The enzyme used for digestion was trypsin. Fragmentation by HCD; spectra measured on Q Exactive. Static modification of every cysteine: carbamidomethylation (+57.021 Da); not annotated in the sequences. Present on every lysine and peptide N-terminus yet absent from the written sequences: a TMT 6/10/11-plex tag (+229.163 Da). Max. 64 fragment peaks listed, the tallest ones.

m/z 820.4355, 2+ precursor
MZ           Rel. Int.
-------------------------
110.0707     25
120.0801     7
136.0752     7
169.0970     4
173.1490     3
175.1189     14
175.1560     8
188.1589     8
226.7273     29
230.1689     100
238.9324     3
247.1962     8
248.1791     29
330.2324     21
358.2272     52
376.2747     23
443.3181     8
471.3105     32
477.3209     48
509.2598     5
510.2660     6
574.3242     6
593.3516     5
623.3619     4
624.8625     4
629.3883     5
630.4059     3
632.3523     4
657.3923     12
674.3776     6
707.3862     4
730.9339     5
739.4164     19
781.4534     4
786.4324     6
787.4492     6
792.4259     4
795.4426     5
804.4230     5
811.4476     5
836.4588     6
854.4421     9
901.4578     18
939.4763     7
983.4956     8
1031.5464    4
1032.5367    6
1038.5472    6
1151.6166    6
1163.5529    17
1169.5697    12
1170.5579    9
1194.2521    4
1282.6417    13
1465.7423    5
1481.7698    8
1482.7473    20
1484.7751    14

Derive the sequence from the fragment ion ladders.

The precursor ion at m/z 820.4355 carries charge 2+, so its neutral mass is 1638.856 Da.

We read the y series from the C-terminus, starting from water plus a proton (19.018):
y1 376.2747: +357.2569 = K(+229.16)
y2 477.3209: +101.0462 = T
y4 739.4164: +262.0955 = a gap, perhaps D + F, or M + M
y5 854.4421: +115.0257 = D
y7 1169.5697: +315.1276 = a gap, perhaps E + W
y8 1282.6417: +113.0720 = L/I
Last y ion to whole peptide (MH+): 357.22 = Q with the terminal +229.16

b-ion series, N-terminus onward, starting at 1.007 (a proton):
b1 358.2272: +357.2199 = Q with the terminal +229.16
b2 471.3105: +113.0833 = L/I
b3 657.3923: +186.0818 = W
b4 786.4324: +129.0401 = E
b5 901.4578: +115.0254 = D
b7 1163.5529: +262.0951 = a gap, perhaps D + F, or M + M
The last b ion falls 458.30 short of MH+ minus water, which corresponds to a gap, perhaps K(+229.16) + T

The steps fix QLWED[gap 262.0951]TK, where a mass stands for residues that they leave open. I and L are not distinguished.

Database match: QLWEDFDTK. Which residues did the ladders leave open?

The gap of 262.0951 is FD, calculated 262.095.
Total: 1638.866 Da calculated, 1638.856 Da from the precursor.

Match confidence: firm, 99%
Explained peaks:
mz,ion
120.0801,imm F
230.1689,whole tag
330.2324,a1
358.2272,b1
376.2747,y1
443.3181,a2
471.3105,b2
477.3209,y2
657.3923,b3
739.4164,y4
786.4324,b4
787.4492,b4+i
854.4421,y5
901.4578,b5
1163.5529,b7
1169.5697,y7
1170.5579,y7+i
1282.6417,y8